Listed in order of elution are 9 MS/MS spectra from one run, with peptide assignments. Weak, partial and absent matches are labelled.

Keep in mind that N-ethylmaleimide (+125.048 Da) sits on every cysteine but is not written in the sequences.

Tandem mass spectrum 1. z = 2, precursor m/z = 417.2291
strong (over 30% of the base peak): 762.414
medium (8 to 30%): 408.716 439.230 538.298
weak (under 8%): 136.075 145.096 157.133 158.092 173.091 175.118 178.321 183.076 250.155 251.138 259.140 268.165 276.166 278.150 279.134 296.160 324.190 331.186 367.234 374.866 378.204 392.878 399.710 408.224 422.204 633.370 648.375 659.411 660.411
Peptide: AQ(-nh3)LVYTR (confidence 0.70)
Ions assigned:
136.08  immonium Y
158.09  y1-NH3+
175.12  y1+
183.08  b2+
259.14  y2-NH3+
268.17  a3+
276.17  y2+
278.15  b3-H2O+
279.13  b3-NH3+
296.16  b3+
324.19  int. Q(-nh3)LV
378.20  b4-NH3+
408.22  prec-H2O++
408.72  prec-NH3++
422.20  y3-NH3+
439.23  y3+
538.30  y4+
633.37  y5-H2O+
762.41  y6+

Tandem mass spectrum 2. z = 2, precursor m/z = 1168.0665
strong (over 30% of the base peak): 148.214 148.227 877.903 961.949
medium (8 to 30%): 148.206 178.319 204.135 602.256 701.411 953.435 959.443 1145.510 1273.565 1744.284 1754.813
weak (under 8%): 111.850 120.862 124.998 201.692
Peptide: VALEPAPQQQQGQ(deam)GQQQQADGK (confidence 0.65)
Ions assigned:
204.14  y2+
877.90  y16++
953.44  y18-NH3++
959.44  y9+
961.95  y18++
1145.51  y11+
1273.57  y12+
1754.81  y16+

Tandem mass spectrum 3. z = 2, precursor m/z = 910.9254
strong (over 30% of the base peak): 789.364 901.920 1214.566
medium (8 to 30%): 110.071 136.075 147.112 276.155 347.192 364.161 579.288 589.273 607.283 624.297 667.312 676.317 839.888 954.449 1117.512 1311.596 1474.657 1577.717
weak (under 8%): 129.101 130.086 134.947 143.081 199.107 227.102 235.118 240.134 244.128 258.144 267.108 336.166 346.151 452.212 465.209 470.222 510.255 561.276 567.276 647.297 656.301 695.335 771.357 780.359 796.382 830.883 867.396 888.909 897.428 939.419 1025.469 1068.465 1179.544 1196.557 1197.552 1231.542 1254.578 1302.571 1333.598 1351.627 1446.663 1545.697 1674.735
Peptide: AATPEHPYGTTAGGYAEK (confidence 0.99)
Share of listed intensity explained: 93% | Cleavages seen: 15 of 17 | Cleavage: one end was not made by the enzyme
Ions assigned:
110.07  immonium H
129.10  y1-H2O+
130.09  y1-NH3+
136.08  immonium Y
143.08  b2+
147.11  y1+
199.11  int. TP
227.10  int. PE
235.12  int. HP
244.13  b3+
258.14  y2-H2O+
267.11  int. EH
276.16  y2+
346.15  int. PEH-H2O
347.19  y3+
364.16  int. PEH
452.21  b5-H2O+
465.21  int. TPEH
470.22  b5+
510.26  y4+
567.28  y5+
579.29  a6+
589.27  b6-H2O+
607.28  b6+
624.30  y6+
647.30  b14-H2O++
656.30  b14++
667.31  y13-H2O++
676.32  y13++
695.34  y7+
780.36  y15-H2O++
789.36  y15++
796.38  y8+
830.88  y16-H2O++
839.89  y16++
867.40  b8+
897.43  y9+
901.92  prec-H2O++
954.45  y10+
1025.47  b10+
1117.51  y11+
1179.54  b12-H2O+
1196.56  y12-H2O+
1197.55  b12+
1214.57  y12+
1254.58  b13+
1311.60  b14+
1351.63  y13+
1446.66  a15+
1474.66  b15+
1545.70  b16+
1577.72  y15+
1674.74  b17+

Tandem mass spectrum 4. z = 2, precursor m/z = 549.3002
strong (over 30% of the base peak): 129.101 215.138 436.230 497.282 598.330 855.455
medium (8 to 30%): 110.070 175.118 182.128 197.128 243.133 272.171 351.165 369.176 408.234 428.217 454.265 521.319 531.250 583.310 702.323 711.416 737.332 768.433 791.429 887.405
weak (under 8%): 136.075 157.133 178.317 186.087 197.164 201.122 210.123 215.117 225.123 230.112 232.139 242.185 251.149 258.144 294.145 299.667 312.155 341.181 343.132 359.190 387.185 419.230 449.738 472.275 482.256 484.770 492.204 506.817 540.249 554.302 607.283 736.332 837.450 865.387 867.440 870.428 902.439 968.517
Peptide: ELSGITPQPR (confidence 0.99)
Share of listed intensity explained: 53% | Cleavages seen: 7 of 9 | Cleavage: one end was not made by the enzyme
Ions assigned:
175.12  y1+
201.12  int. LS
215.14  a2+
225.12  b2-H2O+
243.13  b2+
258.14  int. LSG
272.17  y2+
299.67  y5++
312.16  b3-H2O+
359.19  a4+
369.18  b4-H2O+
387.19  b4+
419.23  y8-H2O++
482.26  b5-H2O+
497.28  y4+
583.31  b6-H2O+
598.33  y5+
711.42  y6+
768.43  y7+
837.45  y8-H2O+
855.46  y8+

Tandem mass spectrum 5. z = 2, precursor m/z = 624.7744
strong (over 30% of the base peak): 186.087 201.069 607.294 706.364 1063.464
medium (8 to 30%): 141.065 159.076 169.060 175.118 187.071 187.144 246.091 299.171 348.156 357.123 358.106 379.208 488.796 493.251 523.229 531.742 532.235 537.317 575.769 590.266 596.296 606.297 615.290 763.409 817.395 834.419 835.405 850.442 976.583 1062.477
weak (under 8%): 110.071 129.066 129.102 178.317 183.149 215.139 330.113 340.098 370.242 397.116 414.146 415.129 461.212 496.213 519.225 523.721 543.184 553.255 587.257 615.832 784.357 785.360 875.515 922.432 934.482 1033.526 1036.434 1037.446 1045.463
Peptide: GQCQ(deam)VNNGFR (confidence 0.80); GQ(deam)CQVNNGFR (confidence 0.20)
These differ only in where the modification sits.
Ions assigned (first sequence):
169.06  b2-NH3+
175.12  y1+
186.09  b2+
330.11  int. CQ(deam)-CO
357.12  int. QC
358.11  int. CQ(deam)
379.21  y3+
397.12  b3-NH3+
414.15  b3+
493.25  y4+
523.72  y8-NH3++
532.24  y8++
543.18  b4+
590.27  y5-NH3+
607.29  y5+
706.36  y6+
835.41  y7+
1063.46  y8+

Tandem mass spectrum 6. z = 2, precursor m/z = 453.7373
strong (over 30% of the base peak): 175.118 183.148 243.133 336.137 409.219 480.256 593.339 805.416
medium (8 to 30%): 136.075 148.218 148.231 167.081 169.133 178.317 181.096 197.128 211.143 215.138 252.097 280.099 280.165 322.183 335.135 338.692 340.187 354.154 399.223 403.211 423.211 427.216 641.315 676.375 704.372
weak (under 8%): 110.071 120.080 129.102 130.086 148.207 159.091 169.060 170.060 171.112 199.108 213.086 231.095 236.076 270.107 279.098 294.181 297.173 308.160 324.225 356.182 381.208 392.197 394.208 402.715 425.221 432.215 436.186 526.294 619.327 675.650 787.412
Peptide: TET(-h2o)LASFR (confidence 0.80); TE(-h2o)TLASFR (confidence 0.05)
These differ only in where the modification sits.
Ions assigned (first sequence):
120.08  immonium F
175.12  y1+
213.09  b2-H2O+
231.10  b2+
297.17  y5++
322.18  y2+
338.69  y6++
392.20  y3-NH3+
394.21  y7-H2O++
399.22  a4+
403.21  y7++
409.22  y3+
427.22  b4+
480.26  y4+
593.34  y5+
676.38  y6+
787.41  y7-H2O+
805.42  y7+

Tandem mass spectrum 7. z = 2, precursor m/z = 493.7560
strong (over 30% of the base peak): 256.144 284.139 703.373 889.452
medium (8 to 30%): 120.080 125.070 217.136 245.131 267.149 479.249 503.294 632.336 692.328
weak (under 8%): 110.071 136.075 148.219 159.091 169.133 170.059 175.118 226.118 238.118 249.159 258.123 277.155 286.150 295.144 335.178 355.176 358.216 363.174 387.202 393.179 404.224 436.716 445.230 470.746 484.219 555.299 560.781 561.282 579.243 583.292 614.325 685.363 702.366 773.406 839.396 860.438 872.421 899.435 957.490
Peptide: PWAEVTQR (confidence 0.99)
Share of listed intensity explained: 65% | Cleavages seen: 6 of 7 | Cleavage: one end was not made by the enzyme
Ions assigned:
159.09  immonium W
175.12  y1+
256.14  a2+
258.12  int. WA
284.14  b2+
286.15  y2-NH3+
355.18  b3+
387.20  y3-NH3+
404.22  y3+
436.72  y7-NH3++
445.23  y7++
484.22  b4+
503.29  y4+
583.29  b5+
614.33  y5-H2O+
632.34  y5+
685.36  y6-H2O+
703.37  y6+
872.42  y7-NH3+
889.45  y7+

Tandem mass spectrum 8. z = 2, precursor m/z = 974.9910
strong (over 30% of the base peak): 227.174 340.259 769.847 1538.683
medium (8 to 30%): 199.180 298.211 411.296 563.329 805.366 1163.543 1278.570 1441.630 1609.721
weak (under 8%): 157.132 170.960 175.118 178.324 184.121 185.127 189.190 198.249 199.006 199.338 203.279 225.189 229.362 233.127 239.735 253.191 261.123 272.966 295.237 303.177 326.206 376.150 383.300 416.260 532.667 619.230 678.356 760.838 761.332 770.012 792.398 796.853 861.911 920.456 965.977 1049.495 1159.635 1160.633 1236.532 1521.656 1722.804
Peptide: LILAPYDNEQNDFLQR (confidence 0.99)
Share of listed intensity explained: 93% | Cleavages seen: 14 of 15 | Cleavage: one end was not made by the enzyme
Ions assigned:
157.13  int. LA-CO
175.12  y1+
185.13  int. LA
199.18  a2+
227.17  b2+
233.13  int. PY-CO
261.12  int. PY
298.21  int. ILA
303.18  y2+
340.26  b3+
376.15  int. PYD
383.30  a4+
411.30  b4+
416.26  y3+
563.33  y4+
619.23  int. PYDNE
678.36  y5+
760.84  y12-H2O++
761.33  y12-NH3++
769.85  y12++
792.40  y6+
796.85  y13-NH3++
805.37  y13++
861.91  y14++
920.46  y7+
965.98  prec-H2O++
1049.50  y8+
1163.54  y9+
1278.57  y10+
1441.63  y11+
1521.66  y12-NH3+
1538.68  y12+
1609.72  y13+
1722.80  y14+

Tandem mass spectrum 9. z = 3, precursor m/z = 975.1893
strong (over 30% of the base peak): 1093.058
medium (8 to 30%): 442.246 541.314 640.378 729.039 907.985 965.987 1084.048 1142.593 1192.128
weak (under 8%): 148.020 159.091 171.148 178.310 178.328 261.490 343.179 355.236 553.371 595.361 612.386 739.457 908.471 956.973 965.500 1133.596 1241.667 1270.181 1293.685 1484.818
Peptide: VVWGVVVPSAN(deam)HATVIGHGAQALQDLQR (confidence 0.85)
Share of listed intensity explained: 85% | Cleavages seen: 8 of 27
Ions assigned:
159.09  immonium W
171.15  a2+
343.18  int. VWG
355.24  int. GVVV
442.25  b4+
541.31  b5+
612.39  a6+
640.38  b6+
739.46  b7+
907.99  y17++
956.97  y18-NH3++
965.50  y18++
1084.05  y21-H2O++
1093.06  y21++
1133.60  y22-H2O++
1142.59  y22++
1192.13  y23++
1241.67  y24++
1270.18  y25++
1293.69  y12+

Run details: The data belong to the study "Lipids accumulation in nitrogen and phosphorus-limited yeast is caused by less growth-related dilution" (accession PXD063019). Organisms in this study: Yarrowia lipolytica and Rhodotorula toruloides. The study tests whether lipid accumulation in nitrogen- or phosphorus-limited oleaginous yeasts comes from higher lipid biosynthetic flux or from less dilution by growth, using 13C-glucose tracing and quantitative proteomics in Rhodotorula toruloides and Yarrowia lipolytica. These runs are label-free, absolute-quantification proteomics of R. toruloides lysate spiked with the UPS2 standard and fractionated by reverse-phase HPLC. Sample details: strain: IFO0880; material: cells; method: label-free data-dependent acquisition, Orbitrap Fusion Lumos. Protein digestion was performed with trypsin. Fragmented by HCD.